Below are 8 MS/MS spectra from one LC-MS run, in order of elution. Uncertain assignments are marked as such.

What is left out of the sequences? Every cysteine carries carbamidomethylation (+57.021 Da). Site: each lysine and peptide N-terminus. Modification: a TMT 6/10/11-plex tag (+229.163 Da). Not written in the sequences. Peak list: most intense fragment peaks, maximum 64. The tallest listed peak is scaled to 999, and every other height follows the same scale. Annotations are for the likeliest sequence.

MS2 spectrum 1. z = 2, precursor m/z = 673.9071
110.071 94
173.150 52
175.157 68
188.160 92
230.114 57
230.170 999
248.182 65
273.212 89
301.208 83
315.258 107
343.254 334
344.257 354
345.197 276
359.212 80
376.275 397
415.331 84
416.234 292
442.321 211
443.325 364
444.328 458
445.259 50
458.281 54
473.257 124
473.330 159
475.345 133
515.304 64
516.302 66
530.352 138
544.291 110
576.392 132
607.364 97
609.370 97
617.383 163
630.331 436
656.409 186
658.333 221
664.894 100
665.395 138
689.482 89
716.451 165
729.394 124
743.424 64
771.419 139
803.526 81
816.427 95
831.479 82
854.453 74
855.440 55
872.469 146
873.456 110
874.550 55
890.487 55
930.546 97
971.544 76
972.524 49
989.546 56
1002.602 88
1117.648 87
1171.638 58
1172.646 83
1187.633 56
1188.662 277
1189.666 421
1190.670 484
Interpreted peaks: 376.275 (y1), 475.345 (y2), 576.392 (y3), 689.482 (y4), 803.526 (y5), 874.550 (y6), 1002.602 (y7), 345.197 (b1), 473.257 (b2), 544.291 (b3), 658.333 (b4), 771.419 (b5), 872.469 (b6), 971.544 (b7), 854.453 (b6-H2O), 855.440 (b6-NH3), 445.259 (a2), 516.302 (a3), 743.424 (a5), 664.894 (precursor-H2O^2), 665.395 (precursor-NH3^2), 230.170 (whole tag)
Possible peptides:
1. DQANLTVK (confidence 99%)

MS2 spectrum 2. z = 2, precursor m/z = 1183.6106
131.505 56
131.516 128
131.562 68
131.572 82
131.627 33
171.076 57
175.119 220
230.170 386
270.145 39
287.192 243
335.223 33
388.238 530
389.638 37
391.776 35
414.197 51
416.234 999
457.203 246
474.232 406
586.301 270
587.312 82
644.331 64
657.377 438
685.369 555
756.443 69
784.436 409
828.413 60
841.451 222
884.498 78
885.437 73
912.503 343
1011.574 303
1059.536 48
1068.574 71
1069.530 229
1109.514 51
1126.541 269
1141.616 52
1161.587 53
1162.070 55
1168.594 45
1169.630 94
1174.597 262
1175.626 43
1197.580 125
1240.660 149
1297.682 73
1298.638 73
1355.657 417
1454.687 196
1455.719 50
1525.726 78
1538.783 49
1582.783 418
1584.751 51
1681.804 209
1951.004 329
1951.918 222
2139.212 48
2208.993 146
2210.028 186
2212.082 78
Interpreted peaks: 175.119 (y1), 474.232 (y4), 587.312 (y5), 644.331 (y6), 828.413 (y8), 885.437 (y9), 1069.530 (y11), 1126.541 (y12), 1197.580 (y13), 1298.638 (y14), 1355.657 (y15), 1582.783 (y18), 1951.004 (y22), 287.192 (b1), 416.234 (b2), 586.301 (b4), 685.369 (b5), 784.436 (b6), 841.451 (b7), 912.503 (b8), 1011.574 (b9), 1068.574 (b10), 1169.630 (b11), 1240.660 (b12), 1297.682 (b13), 1538.783 (b16), 457.203 (y4-NH3), 1109.514 (y12-NH3), 388.238 (a2), 657.377 (a5), 756.443 (a6), 884.498 (a8), 1174.597 (precursor-H2O^2), 171.076 (int P(ox)G), 270.145 (int P(ox)GV), 230.170 (whole tag)
Possible peptides:
1. GEP(ox)GVVGAVGTAGPSGPSGLP(ox)GER (confidence 75%)
2. another sequence or form (confidence 25%)

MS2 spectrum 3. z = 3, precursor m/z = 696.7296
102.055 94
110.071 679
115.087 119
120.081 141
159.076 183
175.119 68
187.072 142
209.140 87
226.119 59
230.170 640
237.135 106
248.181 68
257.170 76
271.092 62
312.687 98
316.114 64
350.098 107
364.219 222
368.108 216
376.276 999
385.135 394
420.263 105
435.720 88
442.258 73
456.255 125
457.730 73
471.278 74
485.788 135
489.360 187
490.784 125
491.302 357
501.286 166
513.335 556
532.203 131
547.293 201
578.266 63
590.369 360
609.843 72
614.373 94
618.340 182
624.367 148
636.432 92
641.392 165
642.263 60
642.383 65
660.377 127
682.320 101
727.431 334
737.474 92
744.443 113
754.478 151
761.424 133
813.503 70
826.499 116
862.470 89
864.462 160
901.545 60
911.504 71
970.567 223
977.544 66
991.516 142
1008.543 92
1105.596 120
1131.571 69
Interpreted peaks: 376.276 (y1), 491.302 (y2), 590.369 (y3), 727.431 (y4), 364.219 (y4^2), 826.499 (y5), 547.293 (b3), 660.377 (b4), 761.424 (b5), 862.470 (b6), 991.516 (b7), 102.055 (imm(E)), 110.071 (imm(H)), 230.170 (whole tag)
Possible peptides:
1. TTDLTTERLVHVDK as its M+2 isotope (confidence 90%)

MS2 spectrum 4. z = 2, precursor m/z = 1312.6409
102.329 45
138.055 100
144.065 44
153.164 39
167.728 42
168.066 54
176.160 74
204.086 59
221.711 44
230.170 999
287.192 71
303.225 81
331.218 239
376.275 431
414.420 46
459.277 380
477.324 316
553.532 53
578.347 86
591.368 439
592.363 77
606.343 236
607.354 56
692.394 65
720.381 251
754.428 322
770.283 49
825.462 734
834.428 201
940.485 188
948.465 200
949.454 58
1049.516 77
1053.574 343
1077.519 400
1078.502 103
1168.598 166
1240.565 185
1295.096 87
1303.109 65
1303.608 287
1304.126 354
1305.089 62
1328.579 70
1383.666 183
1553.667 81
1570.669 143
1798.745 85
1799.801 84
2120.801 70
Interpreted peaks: 376.275 (y1), 477.324 (y2), 591.368 (y3), 754.428 (y4), 825.462 (y5), 940.485 (y6), 1053.574 (y7), 1168.598 (y8), 331.218 (b1), 459.277 (b2), 606.343 (b3), 720.381 (b4), 834.428 (b5), 948.465 (b6), 1077.519 (b7), 1240.565 (b8), 1570.669 (b11), 1553.667 (b11-NH3), 303.225 (a1), 578.347 (a3), 692.394 (a4), 1049.516 (a7), 1303.109 (precursor-H2O^2), 1303.608 (precursor-NH3^2), 230.170 (whole tag)
Possible peptides:
1. TQFNNNEYSQDLDAYNTK as its M+1 isotope (confidence 99%)

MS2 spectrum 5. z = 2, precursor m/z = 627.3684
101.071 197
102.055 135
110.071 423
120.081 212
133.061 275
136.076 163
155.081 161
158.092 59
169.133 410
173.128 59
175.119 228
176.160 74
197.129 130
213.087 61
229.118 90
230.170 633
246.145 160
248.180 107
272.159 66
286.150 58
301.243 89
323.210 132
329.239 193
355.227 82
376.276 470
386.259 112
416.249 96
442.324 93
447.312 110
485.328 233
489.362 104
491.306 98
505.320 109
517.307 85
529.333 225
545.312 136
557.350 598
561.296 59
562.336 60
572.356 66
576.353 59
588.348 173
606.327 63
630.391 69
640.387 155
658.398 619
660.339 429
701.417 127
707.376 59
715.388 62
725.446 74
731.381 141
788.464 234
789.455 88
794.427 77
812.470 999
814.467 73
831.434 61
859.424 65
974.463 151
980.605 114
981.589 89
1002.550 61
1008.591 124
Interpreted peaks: 133.061 (y1), 246.145 (y2), 329.239 (b1), 442.324 (b2), 557.350 (b3), 658.398 (b4), 812.470 (b6), 1008.591 (b8), 229.118 (y2-NH3), 640.387 (b4-H2O), 301.243 (a1), 230.170 (whole tag)
Possible peptides:
1. VLDTPGPVLN (confidence 99%)

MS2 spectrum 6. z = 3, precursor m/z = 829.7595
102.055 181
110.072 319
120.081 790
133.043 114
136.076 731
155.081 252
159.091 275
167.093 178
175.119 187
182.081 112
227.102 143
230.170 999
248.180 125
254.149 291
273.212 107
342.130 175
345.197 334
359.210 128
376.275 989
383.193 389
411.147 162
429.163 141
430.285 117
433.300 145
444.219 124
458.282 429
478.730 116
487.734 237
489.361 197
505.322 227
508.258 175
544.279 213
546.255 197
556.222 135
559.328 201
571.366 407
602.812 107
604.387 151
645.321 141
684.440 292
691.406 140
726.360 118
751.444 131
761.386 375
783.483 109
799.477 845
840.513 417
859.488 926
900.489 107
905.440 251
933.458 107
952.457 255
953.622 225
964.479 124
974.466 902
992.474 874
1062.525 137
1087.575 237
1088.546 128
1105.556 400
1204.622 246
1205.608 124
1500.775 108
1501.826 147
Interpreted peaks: 182.081 (y1), 359.210 (b1), 458.282 (b2), 559.328 (b3), 761.386 (b5), 905.440 (b7), 992.474 (b8), 1105.556 (b9), 1204.622 (b10), 974.466 (b8-H2O), 430.285 (a2), 964.479 (a8), 254.149 (int PGV), 383.193 (int PGVE), 546.255 (int PGVEY), 645.321 (int PGVEYV), 102.055 (imm(E)), 136.076 (imm(Y)), 230.170 (whole tag)
Possible peptides:
1. EVTSDSGSIVVSGLTPGVEYVY (confidence 90%)

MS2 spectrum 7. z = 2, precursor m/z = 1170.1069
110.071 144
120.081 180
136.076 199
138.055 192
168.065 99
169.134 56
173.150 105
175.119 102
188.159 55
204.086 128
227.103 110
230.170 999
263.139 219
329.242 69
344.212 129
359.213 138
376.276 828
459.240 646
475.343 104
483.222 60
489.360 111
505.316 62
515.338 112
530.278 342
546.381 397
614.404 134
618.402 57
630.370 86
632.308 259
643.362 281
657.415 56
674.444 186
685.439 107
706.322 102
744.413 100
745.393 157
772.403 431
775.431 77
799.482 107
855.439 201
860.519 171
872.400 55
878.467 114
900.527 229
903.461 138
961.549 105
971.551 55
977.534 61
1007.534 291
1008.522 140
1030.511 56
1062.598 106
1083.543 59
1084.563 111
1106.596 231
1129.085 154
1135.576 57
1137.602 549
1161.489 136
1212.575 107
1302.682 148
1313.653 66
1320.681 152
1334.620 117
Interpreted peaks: 376.276 (y1), 489.360 (y2), 546.381 (y3), 674.444 (y4), 860.519 (y5), 1320.681 (y9), 344.212 (b1), 459.240 (b2), 530.278 (b3), 643.362 (b4), 772.403 (b5), 657.415 (y4-NH3), 1302.682 (y9-H2O), 855.439 (b6-CH4SO), 744.413 (a5), 1137.602 (precursor-CH4SO^2), 230.170 (whole tag)
Possible peptides:
1. NDALEM(ox)VEETTWQGLK as its M+1 isotope (confidence 99%)

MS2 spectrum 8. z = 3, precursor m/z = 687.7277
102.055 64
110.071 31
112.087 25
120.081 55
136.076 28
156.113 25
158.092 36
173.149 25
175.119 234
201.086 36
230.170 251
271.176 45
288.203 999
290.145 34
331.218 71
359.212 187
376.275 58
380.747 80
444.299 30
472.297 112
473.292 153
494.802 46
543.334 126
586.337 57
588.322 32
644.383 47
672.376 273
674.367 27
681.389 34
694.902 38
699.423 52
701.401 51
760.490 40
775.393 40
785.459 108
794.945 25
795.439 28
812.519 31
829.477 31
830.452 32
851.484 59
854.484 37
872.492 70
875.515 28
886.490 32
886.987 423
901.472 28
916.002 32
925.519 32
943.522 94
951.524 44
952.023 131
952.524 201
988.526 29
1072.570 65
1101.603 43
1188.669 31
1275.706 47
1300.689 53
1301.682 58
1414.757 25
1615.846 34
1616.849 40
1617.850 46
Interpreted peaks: 175.119 (y1), 288.203 (y2), 760.490 (y4), 380.747 (y4^2), 875.515 (y5), 494.802 (y6^2), 1188.669 (y8), 1275.706 (y9), 694.902 (y10^2), 794.945 (y12^2), 851.484 (y13^2), 359.212 (b1), 472.297 (b2), 543.334 (b3), 672.376 (b4), 785.459 (b5), 872.492 (b6), 943.522 (b7), 1072.570 (b8), 1300.689 (b10), 829.477 (b11^2), 886.987 (b12^2), 158.092 (y1-NH3), 271.176 (y2-NH3), 854.484 (b6-H2O), 925.519 (b7-H2O), 331.218 (a1), 444.299 (a2), 644.383 (a4), 681.389 (precursor-H2O^3), 201.086 (int AE), 473.292 (int DK), 588.322 (int DKD), 701.401 (int LDKD), 102.055 (imm(E)), 112.087 (imm(R-NH3)), 230.170 (whole tag), 795.439 (y12^2 13C), 1301.682 (b10 13C)
Possible peptides:
1. ELAELSAELDKDLR as its M+1 isotope (confidence 99%)

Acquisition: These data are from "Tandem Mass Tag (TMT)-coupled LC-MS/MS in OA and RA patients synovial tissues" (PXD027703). The specimen is from Homo sapiens. Synovial tissue lysed in SDT buffer (SDS, Tris, DTT), trypsin digestion, TMT labelling, high pH reversed-phase fractionation into fractions, LC-MS/MS on Q Exactive. Sample conditions: run type: fraction series; material: synovial tissue; mixed groups: rheumatoid arthritis pools and osteoarthritis pools; extract: high pH reversed-phase peptide fraction. enzyme=trypsin. Recorded with HCD fragmentation (instrument: Q Exactive).